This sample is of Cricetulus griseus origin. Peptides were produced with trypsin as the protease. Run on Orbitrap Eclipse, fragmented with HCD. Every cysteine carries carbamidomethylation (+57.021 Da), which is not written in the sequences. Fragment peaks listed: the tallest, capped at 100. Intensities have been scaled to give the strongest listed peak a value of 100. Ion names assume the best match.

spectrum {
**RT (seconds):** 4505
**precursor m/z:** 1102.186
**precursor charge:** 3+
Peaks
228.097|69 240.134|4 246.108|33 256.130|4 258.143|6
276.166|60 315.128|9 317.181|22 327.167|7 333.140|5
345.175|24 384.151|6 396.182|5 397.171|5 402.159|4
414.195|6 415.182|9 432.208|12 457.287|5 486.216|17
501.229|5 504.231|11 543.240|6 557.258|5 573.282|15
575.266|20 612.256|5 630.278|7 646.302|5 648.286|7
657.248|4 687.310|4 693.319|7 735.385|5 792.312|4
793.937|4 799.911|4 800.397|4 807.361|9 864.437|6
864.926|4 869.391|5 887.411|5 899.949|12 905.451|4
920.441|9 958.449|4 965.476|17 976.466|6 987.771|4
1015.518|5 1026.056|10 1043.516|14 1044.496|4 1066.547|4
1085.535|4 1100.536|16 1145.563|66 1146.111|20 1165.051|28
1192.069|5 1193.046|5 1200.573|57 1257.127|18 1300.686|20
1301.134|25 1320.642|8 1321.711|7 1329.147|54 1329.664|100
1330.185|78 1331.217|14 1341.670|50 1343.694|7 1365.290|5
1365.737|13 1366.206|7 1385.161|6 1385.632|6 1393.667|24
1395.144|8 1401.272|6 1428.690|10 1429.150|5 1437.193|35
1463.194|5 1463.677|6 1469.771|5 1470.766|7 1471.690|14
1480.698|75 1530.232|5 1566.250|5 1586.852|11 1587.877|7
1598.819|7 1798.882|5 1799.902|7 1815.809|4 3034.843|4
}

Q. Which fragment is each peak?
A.
b3-H2O: 228.097
int. EK-H2O: 240.134
b3: 246.108
int. EK: 258.143
y2: 276.166
int. AEN: 315.128
a4: 317.181
b4-H2O: 327.167
b4: 345.175
b5-H2O: 414.195
b5: 432.208
b6-H2O: 501.229
y11^2: 573.282
b7-H2O: 630.278
b7: 648.286
y7: 693.319
y14^2: 735.385
y15^2: 799.911
y8: 807.361
y16^2: 864.437
b10-H2O: 887.411
y17^2: 899.949
y9: 920.441
b11-H2O: 958.449
y18^2: 965.476
b11: 976.466
y20^2: 1043.516
y21^2: 1100.536
y11: 1145.563
y22^2: 1165.051
y23-NH3^2: 1192.069
b24^2: 1193.046
y23^2: 1200.573
y24^2: 1257.127
y26-NH3^2: 1320.642
y26^2: 1329.147
y13: 1341.670
y27-NH3^2: 1385.161
y27^2: 1393.667
y28-NH3^2: 1428.690
y28^2: 1437.193
y14: 1469.771
y14 isotope: 1470.766
y29-H2O^2: 1471.690
y29^2: 1480.698
y30^2: 1530.232
y15: 1598.819
y17: 1798.882

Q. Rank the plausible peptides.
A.
- SSAVSSEGSLAENGVMAEEKPVPQLNGSTGDTR (0.99)

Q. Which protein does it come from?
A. Serine/threonine-protein kinase WNK2 (I79_001340, G3GUH8), residues 1799 to 1831 (shared; other genes: 1).

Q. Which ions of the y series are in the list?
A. y2, y7, y8, y9, y11, y13, y14, y15, y16, y17, y18, y20, y21, y22, y23, y24, y26, y27, y28, y29 and y30.

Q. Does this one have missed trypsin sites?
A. It has none.

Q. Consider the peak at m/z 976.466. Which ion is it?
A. The peak at m/z 976.466 is assigned to b11, which represents the first 11 residues (SSAVSSEGSLA), charge 1+.